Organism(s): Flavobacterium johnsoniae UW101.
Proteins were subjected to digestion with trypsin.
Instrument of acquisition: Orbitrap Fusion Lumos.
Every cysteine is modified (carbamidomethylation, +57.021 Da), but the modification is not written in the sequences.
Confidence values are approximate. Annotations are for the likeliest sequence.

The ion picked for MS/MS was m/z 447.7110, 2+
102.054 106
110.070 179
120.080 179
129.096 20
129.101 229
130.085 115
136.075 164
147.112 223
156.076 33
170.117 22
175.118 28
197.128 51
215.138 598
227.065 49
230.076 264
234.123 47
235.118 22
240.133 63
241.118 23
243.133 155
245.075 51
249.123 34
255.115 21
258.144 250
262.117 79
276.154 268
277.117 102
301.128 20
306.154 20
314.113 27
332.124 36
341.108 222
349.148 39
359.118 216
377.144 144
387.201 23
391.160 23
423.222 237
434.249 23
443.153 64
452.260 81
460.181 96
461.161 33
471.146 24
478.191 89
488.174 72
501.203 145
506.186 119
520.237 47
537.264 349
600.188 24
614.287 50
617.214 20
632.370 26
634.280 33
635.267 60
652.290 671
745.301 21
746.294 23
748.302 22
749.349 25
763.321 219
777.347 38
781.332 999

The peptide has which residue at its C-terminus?
Residue: lysine (K).

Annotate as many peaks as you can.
{"102.05": "immonium E", "120.08": "immonium F", "129.10": "y1-H2O", "130.09": "y1-NH3", "147.11": "y1", "215.14": "a2", "227.07": "int(ED-H2O)", "230.08": "int(DN)", "234.12": "int(NF-CO)", "243.13": "b2", "245.08": "int(ED)", "249.12": "int(FE-CO)", "258.14": "y2-H2O", "262.12": "int(NF)", "276.15": "y2", "277.12": "int(FE)", "341.11": "int(EDN-H2O)", "359.12": "int(EDN)", "377.14": "int(DNF)", "391.16": "int(NFE)", "423.22": "y3", "506.19": "int(EDNF)", "520.24": "y4-NH3", "537.26": "y4", "634.28": "y5-H2O", "635.27": "y5-NH3", "652.29": "y5", "763.32": "y6-H2O", "781.33": "y6"}

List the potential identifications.
IEDNFEK, almost certain, 99%
Another precursor seems to contribute: RNDDIYIPAHK (3+, m/z 447.90): y4 452.26, b4 501.20, b5 614.29, b6 777.35